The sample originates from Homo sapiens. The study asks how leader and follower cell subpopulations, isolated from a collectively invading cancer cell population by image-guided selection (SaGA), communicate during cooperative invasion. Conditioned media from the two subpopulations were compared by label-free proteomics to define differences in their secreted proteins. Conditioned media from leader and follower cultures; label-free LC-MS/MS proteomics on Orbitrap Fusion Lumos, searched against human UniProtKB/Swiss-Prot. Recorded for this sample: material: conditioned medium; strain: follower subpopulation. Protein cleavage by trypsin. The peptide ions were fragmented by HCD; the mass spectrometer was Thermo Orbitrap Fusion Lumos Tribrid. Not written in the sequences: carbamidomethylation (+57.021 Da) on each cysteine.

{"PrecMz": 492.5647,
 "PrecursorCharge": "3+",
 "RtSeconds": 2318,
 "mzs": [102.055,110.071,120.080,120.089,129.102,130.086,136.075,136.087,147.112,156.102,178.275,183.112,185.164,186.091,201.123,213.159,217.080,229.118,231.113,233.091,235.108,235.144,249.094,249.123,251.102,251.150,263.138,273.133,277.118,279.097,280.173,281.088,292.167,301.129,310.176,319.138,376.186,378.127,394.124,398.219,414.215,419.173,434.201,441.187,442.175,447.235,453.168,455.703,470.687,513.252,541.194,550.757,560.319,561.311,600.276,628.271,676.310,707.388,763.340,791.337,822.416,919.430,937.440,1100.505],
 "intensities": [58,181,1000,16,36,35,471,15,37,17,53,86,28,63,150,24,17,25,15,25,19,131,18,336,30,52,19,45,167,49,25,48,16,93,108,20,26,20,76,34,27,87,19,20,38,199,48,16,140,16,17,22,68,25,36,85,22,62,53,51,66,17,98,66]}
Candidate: FEVYDDFLHYK [high, 99%]
Mods: none | Elemental formula: C72H94N14O20 | Calculated monoisotopic mass: 1474.6769 Da | Precursor error: -3.1 ppm | Species: Homo sapiens | Peptide ends: one end was not made by the enzyme | Order not fixed by the main ion series: F1-E2
Fragment ions: 102.055 is immonium E; 110.071 is immonium H; 120.080 is immonium F; 129.102 is y1-H2O; 130.086 is y1-NH3; 136.075 is immonium Y; 147.112 is y1; 201.123 is internal EV-CO; 229.118 is internal EV; 235.144 is internal VY-CO; 249.123 is a2; 251.102 is internal YD-CO; 251.150 is internal LH; 263.138 is internal VY; 273.133 is internal HY-CO; 277.118 is b2; 279.097 is internal YD; 292.167 is y2-H2O; 301.129 is internal HY; 310.176 is y2; 376.186 is b3; 378.127 is internal DDF; 394.124 is internal YDD; 398.219 is internal FLH; 414.215 is internal LHY; 447.235 is y3; 541.194 is internal YDDF; 550.757 is y8^2+; 560.319 is y4; 707.388 is y5; 822.416 is y6; 919.430 is y7-H2O; 937.440 is y7; 1100.505 is y8